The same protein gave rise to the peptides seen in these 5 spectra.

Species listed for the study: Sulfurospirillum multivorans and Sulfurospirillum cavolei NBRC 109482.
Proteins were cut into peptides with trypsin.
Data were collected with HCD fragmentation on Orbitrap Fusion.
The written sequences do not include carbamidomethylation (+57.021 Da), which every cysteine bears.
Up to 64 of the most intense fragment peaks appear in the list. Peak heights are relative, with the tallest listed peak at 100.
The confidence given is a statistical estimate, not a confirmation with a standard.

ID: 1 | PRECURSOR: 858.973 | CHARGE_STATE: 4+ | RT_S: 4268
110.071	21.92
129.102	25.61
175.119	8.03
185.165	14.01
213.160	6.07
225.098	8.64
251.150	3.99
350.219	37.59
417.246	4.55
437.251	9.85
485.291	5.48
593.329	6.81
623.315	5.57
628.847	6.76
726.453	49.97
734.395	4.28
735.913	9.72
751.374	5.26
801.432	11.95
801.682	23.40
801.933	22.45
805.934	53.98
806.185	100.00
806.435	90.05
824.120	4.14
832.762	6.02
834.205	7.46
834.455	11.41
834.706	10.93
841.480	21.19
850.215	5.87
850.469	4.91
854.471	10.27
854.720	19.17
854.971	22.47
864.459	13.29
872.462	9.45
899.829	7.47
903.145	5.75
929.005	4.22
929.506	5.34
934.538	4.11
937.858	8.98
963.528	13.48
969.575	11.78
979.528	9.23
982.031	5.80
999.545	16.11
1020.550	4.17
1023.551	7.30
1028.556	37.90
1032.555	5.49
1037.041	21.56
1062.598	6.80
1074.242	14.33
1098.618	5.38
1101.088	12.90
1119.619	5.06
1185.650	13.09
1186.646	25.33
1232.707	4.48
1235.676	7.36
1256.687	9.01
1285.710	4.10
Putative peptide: VLHSGEIGAVVGLKDTLTGDTLASEKDPVILER 99%
Peak assignments: y31++++ iso1 (806.185), y31++++ iso2 (806.435), y31++++ (805.934), y6+ (726.453), y30+++ (1028.556), b3+ (350.219), parent-NH3++++ iso1 (854.971), immonium H (110.071), y19++ (1037.041), y7+ (841.480), parent-NH3++++ (854.720), y29+++ (999.545), y31+++ (1074.242), a2+ (185.165), b10+ (963.528), b9+ (864.459), y10+ (1185.650), y20++ (1101.088), y8+ (969.575), y32++++ iso1 (834.455), y32++++ iso2 (834.706), parent-H2O++++ (854.471), b4+ (437.251), y13++ (735.913), y16++ (872.462), y18++ (979.528), y11+ (1256.687), HS internal (225.098), y1+ (175.119), y26+++ (899.829), y32++++ (834.205), y23++ (1235.676), b21-H2O++ (1023.551), y10++ (593.329), b11+ (1062.598), y11++ (628.847), b2+ (213.160), b20++ (982.031), b27+++ (903.145), b6+ (623.315), b21++ (1032.555), y8++ (485.291), y9+ (1098.618), y17++ iso1 (929.506), b12+ (1119.619), y3+ (417.246), b13+ (1232.707), y20+++ (734.395), y17++ (929.005), y23+++ (824.120), LH internal (251.150)

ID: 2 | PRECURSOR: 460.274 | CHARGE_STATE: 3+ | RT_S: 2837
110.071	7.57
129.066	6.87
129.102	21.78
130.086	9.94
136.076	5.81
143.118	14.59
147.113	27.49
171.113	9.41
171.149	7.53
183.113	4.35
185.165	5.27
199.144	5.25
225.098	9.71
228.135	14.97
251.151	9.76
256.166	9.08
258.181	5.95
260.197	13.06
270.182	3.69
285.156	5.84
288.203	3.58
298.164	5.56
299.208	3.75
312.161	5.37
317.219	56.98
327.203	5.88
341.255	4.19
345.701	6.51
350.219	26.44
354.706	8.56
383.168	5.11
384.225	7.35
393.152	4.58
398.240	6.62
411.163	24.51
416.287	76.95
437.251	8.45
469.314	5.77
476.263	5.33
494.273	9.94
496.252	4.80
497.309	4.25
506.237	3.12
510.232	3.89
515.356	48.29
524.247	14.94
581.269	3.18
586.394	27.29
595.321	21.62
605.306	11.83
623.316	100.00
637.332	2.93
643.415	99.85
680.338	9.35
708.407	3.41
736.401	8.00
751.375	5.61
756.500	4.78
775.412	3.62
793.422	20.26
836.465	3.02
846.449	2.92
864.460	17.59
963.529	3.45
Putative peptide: VLHSGEIGAVVGLK 99%
Peak assignments: b6+ (623.316), y7+ (643.415), y4+ (416.287), y3+ (317.219), y5+ (515.356), y1+ (147.113), y6+ (586.394), b3+ (350.219), HSGE internal (411.163), y1-H2O+ (129.102), a6+ (595.321), b8+ (793.422), b9+ (864.460), GAV internal (228.135), IG-CO internal (143.118), y2+ (260.197), b6-H2O+ (605.306), y1-NH3+ (130.086), b5+ (494.273), LH internal (251.151), HS internal (225.098), IG internal (171.113), VVG internal (256.166), b4+ (437.251), b7+ (736.401), immonium H (110.071), VV-CO internal (171.149), GA internal (129.066), y5++ (258.181), GAVV internal (327.203), b6++ (312.161), b5-H2O+ (476.263), a2+ (185.165), VV internal (199.144), y8+ (756.500), y3-H2O+ (299.208), AVV internal (270.182), b8-H2O+ (775.412), b10+ (963.529), a7+ (708.407), a9+ (836.465), b9-H2O+ (846.449)

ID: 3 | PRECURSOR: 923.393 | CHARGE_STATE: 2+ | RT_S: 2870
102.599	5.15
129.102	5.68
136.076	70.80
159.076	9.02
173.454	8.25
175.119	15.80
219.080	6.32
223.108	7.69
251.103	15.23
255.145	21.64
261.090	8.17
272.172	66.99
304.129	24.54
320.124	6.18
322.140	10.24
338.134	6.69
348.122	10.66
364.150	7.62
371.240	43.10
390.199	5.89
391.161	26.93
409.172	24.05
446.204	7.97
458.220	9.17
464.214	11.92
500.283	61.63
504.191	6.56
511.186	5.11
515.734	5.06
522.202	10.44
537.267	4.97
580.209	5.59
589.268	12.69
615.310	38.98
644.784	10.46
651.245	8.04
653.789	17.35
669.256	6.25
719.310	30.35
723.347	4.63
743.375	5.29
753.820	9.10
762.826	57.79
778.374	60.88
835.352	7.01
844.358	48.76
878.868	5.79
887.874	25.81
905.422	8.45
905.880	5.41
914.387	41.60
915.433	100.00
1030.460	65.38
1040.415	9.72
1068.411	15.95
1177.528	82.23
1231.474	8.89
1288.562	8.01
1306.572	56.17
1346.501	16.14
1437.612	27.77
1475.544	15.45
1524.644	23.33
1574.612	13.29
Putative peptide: ASYSMEFDHYDEVPR 99%
Peak assignments: y7+ (915.433), y9+ (1177.528), immonium Y (136.076), y2+ (272.172), y8+ (1030.460), y4+ (500.283), y6+ (778.374), y12++ (762.826), y10+ (1306.572), y13++ (844.358), y3+ (371.240), parent-H2O++ (914.387), y5+ (615.310), y11++ (719.310), y11+ (1437.612), b4-H2O+ (391.161), y14++ (887.874), b3-H2O+ (304.129), b4+ (409.172), y12+ (1524.644), y2-NH3+ (255.145), y10++ (653.789), b11+ (1346.501), b9+ (1068.411), y1+ (175.119), b12+ (1475.544), SY internal (251.103), b13+ (1574.612), y9++ (589.268), SME internal (348.122), y10-H2O++ (644.784), b5-H2O+ (522.202), b3+ (322.140), a9+ (1040.415), y7++ (458.220), y12-H2O++ (753.820), b2+ (159.076), b10+ (1231.474), ME internal (261.090), b6-H2O+ (651.245), y10-H2O+ (1288.562), SY-CO internal (223.108), y13-H2O++ (835.352), SYS internal (338.134), SM internal (219.080), b6+ (669.256), SYS-H2O internal (320.124), y14-H2O++ (878.868), YSME internal (511.186), y8++ (515.734)

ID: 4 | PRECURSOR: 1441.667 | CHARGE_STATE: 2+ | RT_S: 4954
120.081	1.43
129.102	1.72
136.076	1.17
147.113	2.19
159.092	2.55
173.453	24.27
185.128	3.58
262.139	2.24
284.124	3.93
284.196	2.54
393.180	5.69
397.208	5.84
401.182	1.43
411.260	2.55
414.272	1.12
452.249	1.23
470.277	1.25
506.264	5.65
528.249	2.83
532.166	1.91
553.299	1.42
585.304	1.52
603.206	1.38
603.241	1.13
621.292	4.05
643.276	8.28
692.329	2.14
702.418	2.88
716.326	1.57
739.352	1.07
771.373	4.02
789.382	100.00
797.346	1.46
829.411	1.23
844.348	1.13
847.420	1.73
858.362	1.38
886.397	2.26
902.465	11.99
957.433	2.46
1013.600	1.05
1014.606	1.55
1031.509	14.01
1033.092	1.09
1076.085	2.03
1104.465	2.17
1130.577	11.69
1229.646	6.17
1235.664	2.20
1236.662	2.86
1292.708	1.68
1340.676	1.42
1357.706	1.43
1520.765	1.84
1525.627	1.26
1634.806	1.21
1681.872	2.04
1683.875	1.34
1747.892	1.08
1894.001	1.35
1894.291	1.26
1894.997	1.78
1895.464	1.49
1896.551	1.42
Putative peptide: ALVWDDDAAM[Oxidation]GSNYQVVEIPADLMDK 99%
Peak assignments: y7+ (789.382), y9+ (1031.509), y8+ (902.465), y10+ (1130.577), PADLMD internal (643.276), y11+ (1229.646), IPAD internal (397.208), y3+ (393.180), y4+ (506.264), y5+ (621.292), y7-H2O+ (771.373), PAD internal (284.124), b2+ (185.128), PADLM internal (528.249), immonium W (159.092), b3+ (284.196), b9+ (957.433), b8+ (886.397), y2+ (262.139), y1+ (147.113), b10+ (1104.465), y6+ (692.329), WDDD internal (532.166), y13+ (1520.765), y1-H2O+ (129.102), b5+ (585.304), b7-H2O+ (797.346), y12+ (1357.706), VWD internal (401.182), y12-NH3+ (1340.676), b14+ (1525.627), b4+ (470.277), y14+ (1634.806), immonium Y (136.076)

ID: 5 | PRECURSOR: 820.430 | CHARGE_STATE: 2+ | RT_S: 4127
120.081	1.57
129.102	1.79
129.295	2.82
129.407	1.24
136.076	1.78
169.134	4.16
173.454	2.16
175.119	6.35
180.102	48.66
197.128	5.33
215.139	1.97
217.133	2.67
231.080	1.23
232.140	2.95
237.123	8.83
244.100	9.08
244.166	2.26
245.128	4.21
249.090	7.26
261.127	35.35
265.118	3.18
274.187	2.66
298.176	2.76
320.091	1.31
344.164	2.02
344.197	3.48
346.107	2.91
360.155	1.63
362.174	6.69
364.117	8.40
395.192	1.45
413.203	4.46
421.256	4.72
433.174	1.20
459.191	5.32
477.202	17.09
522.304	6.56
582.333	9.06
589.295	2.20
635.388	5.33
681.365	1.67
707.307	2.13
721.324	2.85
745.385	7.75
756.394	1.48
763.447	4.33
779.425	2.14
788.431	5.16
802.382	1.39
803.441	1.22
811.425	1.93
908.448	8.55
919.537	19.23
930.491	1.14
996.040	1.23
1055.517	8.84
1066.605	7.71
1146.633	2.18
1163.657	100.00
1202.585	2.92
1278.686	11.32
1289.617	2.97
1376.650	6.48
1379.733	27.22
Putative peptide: IM[Oxidation]TDPFVGQLTFVR 99%
Peak assignments: y10+ (1163.657), b2+ (261.127), y12+ (1379.733), y8+ (919.537), b4+ (477.202), y11+ (1278.686), y10++ (582.333), M[Oxidation]TD internal (364.117), y9+ (1066.605), M[Oxidation]T internal (249.090), b3+ (362.174), y4+ (522.304), y1+ (175.119), y5+ (635.388), b2-CH4SO+ (197.128), b4-H2O+ (459.191), parent-CH4SO++ (788.431), y3+ (421.256), b4-CH4SO+ (413.203), y6+ (763.447), PF internal (245.128), PFV internal (344.197), b11-NH3+ (1202.585), M[Oxidation]TD-H2O internal (346.107), b6+ (721.324), b3-CH4SO+ (298.176), PF-CO internal (217.133), y2+ (274.187), y10-NH3+ (1146.633), b3-H2O+ (344.164), LT internal (215.139), parent-H2O++ (811.425), y12-H2O++ (681.365), DPF internal (360.155), immonium F (120.081), b7-CH4SO+ (756.394), b7-H2O+ (802.382), M[Oxidation]T-H2O internal (231.080), y7-NH3+ (803.441)
Looks chimeric with: TYSSFFYGVELDGR (2+, m/z 820.88): y2+ (232.140), b2+ (265.118), y5+ (589.295), y7+ (745.385), y8+ (908.448), y9+ (1055.517), y11+ (1289.617), y12+ (1376.650)

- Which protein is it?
  Elongation factor G (fusA, A0AA86AJA1, Sulfurospirillum multivorans).

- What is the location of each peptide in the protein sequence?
  ALVWDDDAAMGSNYQVVEIPADLMDK (183-208), IMTDPFVGQLTFVR (316-329), VLHSGEIGAVVGLK (368-381), VLHSGEIGAVVGLKDTLTGDTLASEKDPVILER (368-400), ASYSMEFDHYDEVPR (666-680).

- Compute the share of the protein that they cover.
  Of 692 residues, they cover 88 (13%).